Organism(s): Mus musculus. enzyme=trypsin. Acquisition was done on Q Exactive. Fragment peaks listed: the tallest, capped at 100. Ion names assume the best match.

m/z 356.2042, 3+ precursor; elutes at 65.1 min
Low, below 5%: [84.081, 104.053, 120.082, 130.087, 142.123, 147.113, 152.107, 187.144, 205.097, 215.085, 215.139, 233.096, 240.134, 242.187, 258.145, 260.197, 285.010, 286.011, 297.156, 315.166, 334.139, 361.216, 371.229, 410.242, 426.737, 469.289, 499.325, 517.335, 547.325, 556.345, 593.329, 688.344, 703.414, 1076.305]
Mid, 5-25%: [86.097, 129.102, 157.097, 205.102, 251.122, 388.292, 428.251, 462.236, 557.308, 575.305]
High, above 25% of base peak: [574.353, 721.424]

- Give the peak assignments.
  147.113 y1; 260.197 y2; 388.292 y3; 517.335 y4; 574.353 y5; 721.424 y6; 361.216 y6 2+; 426.737 y7 2+; 215.139 b2; 129.102 y1-H2O; 130.087 y1-NH3; 242.187 y2-H2O; 499.325 y4-H2O; 556.345 y5-H2O; 703.414 y6-H2O; 187.144 a2; 205.097 int FG; 205.102 int TM-CO; 215.085 int TM-H2O; 233.096 int TM; 240.134 int EK-H2O; 258.145 int EK; 297.156 int GEK-H2O; 315.166 int GEK; 334.139 int FGE; 371.229 int EKL; 428.251 int GEKL; 462.236 int FGEK; 84.081 immonium K-NH3; 86.097 immonium L/I; 104.053 immonium M; 120.082 immonium F

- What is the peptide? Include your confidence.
  LTMFGEKLK
Match confidence: firm

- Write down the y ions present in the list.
  y1, y2, y3, y4, y5, y6 and y7.

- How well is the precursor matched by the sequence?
  Calculated m/z: 356.2037; error: +1.4 ppm.

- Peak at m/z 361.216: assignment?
  The m/z 361.216 peak is y6 2+, meaning the last 6 residues (FGEKLK), charge 2+.